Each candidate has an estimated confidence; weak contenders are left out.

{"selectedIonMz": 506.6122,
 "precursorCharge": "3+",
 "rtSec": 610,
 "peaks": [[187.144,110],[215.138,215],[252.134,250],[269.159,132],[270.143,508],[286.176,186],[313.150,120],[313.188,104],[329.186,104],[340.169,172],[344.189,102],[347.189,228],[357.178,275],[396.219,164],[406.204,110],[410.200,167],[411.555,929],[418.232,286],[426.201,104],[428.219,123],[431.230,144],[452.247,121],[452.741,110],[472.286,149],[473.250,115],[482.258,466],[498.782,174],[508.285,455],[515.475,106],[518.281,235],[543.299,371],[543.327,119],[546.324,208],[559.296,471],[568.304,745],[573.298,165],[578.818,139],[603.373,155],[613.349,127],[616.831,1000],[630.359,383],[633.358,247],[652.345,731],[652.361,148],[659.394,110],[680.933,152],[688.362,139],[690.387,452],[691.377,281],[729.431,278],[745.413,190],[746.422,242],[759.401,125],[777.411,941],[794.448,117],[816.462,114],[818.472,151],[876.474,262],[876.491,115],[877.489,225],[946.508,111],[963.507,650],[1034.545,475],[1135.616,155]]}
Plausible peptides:
1. TLAPTASVSGSKAKAE | confident
Formula: C64H112N18O24 | Theoretical neutral mass: 1516.8097 Da | Error: +3.3 ppm | Share of listed intensity explained: 60% | Protein: Reticulon-2 (Rtn2, O70622) | Protein positions: 456-471 | Protein's organism: Mus musculus | Observed mass: 1516.815 Da
Ion assignments: 616.831 (y13 2+); 777.411 (y8); 411.555 (y13 3+); 568.304 (y12 2+); 652.345 (y14 2+); 963.507 (y10); 270.143 (int. APT); 1034.545 (y11); 559.296 (y12-H2O 2+); 482.258 (y10 2+); 690.387 (y7); 418.232 (y4); 357.178 (int. PTAS); 876.474 (y9); 252.134 (int. APT-H2O); 633.358 (y6); 347.189 (y3); 215.138 (b2); 546.324 (y5); 286.176 (b3); 1135.616 (y12); 759.401 (y8-H2O); 473.250 (y10-H2O 2+); 187.144 (a2); 329.186 (y3-H2O)

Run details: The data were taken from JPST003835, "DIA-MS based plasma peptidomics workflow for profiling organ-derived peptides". The biological material was derived from Mus musculus. Sample conditions: material: muscle; extract: endogenous peptide extract. No enzymatic digestion preceded the measurement of these peptides. The instrument was timsTOF HT.